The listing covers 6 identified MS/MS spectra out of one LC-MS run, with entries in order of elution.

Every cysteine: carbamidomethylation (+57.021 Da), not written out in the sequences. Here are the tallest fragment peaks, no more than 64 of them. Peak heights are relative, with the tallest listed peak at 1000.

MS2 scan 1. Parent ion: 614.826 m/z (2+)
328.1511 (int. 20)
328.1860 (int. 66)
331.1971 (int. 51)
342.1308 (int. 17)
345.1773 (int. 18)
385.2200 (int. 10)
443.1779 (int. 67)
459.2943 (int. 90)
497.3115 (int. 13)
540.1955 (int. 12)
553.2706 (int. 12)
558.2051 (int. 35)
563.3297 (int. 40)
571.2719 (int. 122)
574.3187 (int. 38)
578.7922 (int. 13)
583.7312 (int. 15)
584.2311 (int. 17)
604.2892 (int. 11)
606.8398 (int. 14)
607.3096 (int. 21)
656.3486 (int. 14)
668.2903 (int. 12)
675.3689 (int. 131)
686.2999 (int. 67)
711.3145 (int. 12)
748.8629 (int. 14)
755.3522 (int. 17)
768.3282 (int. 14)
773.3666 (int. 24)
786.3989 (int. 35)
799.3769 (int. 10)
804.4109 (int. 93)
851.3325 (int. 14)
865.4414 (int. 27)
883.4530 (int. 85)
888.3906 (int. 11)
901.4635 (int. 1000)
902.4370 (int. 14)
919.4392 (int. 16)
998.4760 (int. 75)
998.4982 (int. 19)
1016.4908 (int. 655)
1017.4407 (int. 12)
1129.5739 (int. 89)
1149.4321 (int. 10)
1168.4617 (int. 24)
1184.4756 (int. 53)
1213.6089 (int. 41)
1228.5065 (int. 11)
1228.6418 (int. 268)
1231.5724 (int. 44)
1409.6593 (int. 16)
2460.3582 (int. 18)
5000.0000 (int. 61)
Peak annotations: y8 = 901.4635, y9 = 1016.4908, parent = 1228.6418, y6 = 675.3689, int PETDK = 571.2719, y7 = 804.4109, y4 = 459.2943, y10 = 1129.5739, y8-H2O = 883.4530, y9-H2O = 998.4760, int DPET = 443.1779, b3 = 328.1860, y3 = 331.1971, y5 = 574.3187, y7-H2O = 786.3989, int PET = 328.1511, int TDK = 345.1773, int DPE = 342.1308
Top candidate: VIDPETDKPSK, 99%
PTMs: none
Bond coverage: 8 of 10
Stretches of unproven order: P9-K11

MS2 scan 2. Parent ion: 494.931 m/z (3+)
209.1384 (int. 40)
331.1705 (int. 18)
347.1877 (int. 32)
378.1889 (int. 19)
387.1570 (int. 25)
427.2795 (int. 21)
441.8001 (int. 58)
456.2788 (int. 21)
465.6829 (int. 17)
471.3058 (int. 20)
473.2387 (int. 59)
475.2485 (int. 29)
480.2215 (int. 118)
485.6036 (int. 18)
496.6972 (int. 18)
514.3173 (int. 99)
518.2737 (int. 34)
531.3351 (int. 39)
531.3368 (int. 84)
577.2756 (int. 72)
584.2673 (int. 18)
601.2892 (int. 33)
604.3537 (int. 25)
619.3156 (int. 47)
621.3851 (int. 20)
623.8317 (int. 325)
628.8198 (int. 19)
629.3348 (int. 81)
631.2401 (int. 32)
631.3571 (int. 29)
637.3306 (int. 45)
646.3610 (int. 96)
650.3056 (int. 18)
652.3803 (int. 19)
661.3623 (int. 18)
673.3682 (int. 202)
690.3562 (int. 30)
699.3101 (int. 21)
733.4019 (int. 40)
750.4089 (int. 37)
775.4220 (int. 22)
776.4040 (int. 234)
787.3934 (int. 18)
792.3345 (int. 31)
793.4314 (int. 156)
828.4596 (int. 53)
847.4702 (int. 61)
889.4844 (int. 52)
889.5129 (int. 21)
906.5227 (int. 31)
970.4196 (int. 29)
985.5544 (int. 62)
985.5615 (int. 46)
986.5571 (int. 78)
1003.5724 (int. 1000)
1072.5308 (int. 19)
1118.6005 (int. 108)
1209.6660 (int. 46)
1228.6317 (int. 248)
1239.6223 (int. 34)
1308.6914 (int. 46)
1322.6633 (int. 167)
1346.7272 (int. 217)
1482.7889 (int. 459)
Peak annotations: y8 = 1003.5724, parent = 1482.7889, y10++ = 623.8317, y10-H2O = 1228.6317, y6-NH3 = 776.4040, y11++ = 673.3682, y6 = 793.4314, b4 = 480.2215, y9 = 1118.6005, y4-NH3 = 514.3173, y5 = 646.3610, y4 = 531.3368, y5-NH3 = 629.3348, y8-NH3 = 986.5571, b5 = 577.2756, y8-H2O = 985.5544, int DPIF = 473.2387, y7-NH3 = 889.4844, a2 = 209.1384, b3-H2O = 347.1877, y7 = 906.5227, b6 = 690.3562, y6-H2O = 775.4220, y3-NH3 = 427.2795
Top candidate: HVQDPIFDSLRR, 99%
PTMs: none
Bond coverage: 8 of 11
Stretches of unproven order: S9-R12

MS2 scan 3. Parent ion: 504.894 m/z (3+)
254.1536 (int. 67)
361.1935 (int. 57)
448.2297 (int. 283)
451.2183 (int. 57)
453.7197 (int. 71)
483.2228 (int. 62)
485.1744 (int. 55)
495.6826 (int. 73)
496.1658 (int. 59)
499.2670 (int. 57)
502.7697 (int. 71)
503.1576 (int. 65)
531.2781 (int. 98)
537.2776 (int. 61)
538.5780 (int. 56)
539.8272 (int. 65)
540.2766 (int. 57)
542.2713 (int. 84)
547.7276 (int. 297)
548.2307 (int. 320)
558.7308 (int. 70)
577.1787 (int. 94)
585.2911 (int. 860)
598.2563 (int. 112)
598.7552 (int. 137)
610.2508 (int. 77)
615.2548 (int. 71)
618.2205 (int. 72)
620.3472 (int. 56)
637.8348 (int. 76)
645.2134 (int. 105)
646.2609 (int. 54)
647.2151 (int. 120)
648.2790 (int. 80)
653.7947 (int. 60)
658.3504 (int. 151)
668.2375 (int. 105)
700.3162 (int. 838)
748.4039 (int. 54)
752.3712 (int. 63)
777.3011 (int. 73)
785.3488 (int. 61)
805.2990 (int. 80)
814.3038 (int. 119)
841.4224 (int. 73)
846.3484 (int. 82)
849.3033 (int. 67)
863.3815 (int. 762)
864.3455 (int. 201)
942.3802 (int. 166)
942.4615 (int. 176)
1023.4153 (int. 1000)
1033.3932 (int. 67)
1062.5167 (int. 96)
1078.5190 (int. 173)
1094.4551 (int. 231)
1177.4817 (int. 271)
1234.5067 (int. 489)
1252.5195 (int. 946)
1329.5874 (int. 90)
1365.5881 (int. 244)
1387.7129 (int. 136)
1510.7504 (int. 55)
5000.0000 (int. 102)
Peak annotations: y7 = 1023.4153, y10 = 1252.5195, y4 = 585.2911, y5 = 700.3162, y6 = 863.3815, y10-H2O = 1234.5067, y8++ M+1 = 548.2307, y8++ = 547.7276, y3 = 448.2297, y9-H2O = 1177.4817, y11 = 1365.5881, y8 = 1094.4551, y9++ M+1 = 598.7552, y9++ = 598.2563, y6-NH3 = 846.3484, y2 = 361.1935
Top candidate: FLGTACYDHSWR, 99%
PTMs: only the fixed ones
Bond coverage: 10 of 11
Stretches of unproven order: W11-R12

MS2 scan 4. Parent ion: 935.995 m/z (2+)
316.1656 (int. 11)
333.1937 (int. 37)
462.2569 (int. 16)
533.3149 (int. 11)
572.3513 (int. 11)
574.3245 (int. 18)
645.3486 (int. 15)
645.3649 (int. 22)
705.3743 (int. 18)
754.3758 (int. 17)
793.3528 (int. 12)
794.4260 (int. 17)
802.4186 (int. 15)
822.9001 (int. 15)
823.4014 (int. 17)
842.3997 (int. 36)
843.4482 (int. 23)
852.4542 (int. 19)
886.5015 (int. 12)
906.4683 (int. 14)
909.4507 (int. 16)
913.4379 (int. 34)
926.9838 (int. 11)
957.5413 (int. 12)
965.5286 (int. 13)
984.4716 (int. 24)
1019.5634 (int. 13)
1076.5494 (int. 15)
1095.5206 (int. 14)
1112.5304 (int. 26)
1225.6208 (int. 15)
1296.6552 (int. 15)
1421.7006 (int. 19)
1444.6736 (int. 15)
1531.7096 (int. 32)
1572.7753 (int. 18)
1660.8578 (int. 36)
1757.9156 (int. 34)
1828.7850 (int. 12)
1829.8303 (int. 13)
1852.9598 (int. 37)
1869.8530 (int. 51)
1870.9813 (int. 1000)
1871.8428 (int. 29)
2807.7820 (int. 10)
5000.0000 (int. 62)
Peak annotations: y16 = 1660.8578, y17 = 1757.9156, y8 = 852.4542, y7 = 705.3743, y4 = 462.2569, y15++ = 802.4186, b9 = 906.4683, b10 = 1019.5634, y9 = 965.5286, parent-H2O++ = 926.9838
Top candidate: LPGISETAHIFSGVDVTK, 90%
PTMs: none
Bond coverage: 7 of 17
Stretches of unproven order: I4-H9, S12-V14, D15-K18
Likely interfering peptide: LLLSYKDEDNFTVWK (2+), giving y2 = 333.1937, y6 = 794.4260, y7 = 909.4507, y11 = 1444.6736, y12 = 1531.7096

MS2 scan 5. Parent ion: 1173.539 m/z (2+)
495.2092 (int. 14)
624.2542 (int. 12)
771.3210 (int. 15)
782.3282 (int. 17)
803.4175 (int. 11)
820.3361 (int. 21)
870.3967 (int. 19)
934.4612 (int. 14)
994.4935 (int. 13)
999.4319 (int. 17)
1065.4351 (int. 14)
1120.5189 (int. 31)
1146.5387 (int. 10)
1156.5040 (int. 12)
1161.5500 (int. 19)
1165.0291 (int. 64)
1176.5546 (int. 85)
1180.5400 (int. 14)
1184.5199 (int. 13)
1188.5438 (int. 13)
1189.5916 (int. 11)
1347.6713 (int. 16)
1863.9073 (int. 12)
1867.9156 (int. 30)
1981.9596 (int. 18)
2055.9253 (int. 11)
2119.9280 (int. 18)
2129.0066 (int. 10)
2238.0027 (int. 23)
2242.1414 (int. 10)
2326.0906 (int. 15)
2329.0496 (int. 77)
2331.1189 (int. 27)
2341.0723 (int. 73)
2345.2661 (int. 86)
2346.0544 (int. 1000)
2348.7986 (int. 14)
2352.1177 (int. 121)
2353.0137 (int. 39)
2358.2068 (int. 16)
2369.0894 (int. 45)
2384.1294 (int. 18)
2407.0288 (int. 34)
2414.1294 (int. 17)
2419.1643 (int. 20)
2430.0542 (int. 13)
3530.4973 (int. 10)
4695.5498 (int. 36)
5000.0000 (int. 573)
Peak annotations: parent-NH3++ = 1165.0291, b7 = 870.3967, b8 = 999.4319, y13 = 1347.6713, b6 = 771.3210, b4 = 495.2092, b5 = 624.2542, y11 = 1189.5916, y7 = 803.4175
Top candidate: TTYEEFVEGTGSLEEDTTLPK, 90%
PTMs: none
Bond coverage: 7 of 20
Stretches of unproven order: T1-E4, G9-T10, G11-E14, E15-K21

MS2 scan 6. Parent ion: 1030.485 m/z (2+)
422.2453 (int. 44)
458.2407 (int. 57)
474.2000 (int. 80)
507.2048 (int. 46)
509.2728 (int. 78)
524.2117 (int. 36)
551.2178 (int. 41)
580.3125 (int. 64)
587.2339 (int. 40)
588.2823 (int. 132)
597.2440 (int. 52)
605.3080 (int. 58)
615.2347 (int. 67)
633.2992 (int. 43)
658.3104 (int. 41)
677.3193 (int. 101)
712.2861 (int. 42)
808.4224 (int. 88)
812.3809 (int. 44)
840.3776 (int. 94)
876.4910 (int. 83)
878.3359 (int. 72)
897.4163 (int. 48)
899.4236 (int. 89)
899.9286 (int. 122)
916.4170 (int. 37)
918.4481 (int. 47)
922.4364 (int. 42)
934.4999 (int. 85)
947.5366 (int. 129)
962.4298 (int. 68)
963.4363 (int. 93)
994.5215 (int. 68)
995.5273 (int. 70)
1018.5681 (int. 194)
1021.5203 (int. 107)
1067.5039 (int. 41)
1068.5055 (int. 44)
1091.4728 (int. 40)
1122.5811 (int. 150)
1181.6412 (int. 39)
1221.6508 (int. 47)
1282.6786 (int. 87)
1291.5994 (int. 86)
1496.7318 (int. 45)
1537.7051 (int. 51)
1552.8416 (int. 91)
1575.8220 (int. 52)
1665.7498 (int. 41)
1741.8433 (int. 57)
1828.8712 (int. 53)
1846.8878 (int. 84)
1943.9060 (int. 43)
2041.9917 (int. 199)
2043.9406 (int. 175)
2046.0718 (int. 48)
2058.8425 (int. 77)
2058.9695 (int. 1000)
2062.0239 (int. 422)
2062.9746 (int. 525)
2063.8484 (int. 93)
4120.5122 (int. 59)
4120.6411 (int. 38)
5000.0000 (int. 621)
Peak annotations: y9 = 1018.5681, y8 = 947.5366, y11 = 1282.6786, y7 = 876.4910, b5 = 615.2347, a5 = 587.2339, y10 = 1181.6412
Top candidate: GCSYFYTYAAVNEFLVR, 90%
PTMs: only the fixed ones
Bond coverage: 6 of 16
Stretches of unproven order: G1-F5, V11-R17

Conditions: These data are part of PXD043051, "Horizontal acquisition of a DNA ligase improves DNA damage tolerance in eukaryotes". The sample under study is from Adineta vaga. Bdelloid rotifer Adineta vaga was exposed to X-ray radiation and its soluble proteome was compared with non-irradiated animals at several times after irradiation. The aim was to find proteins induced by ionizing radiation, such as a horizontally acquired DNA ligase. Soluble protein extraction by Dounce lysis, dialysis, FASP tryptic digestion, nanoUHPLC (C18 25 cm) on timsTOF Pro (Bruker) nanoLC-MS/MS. Sample conditions: material: whole animal soluble protein extract. The peptides result from digestion with trypsin. Note that the instrument was timsTOF Pro.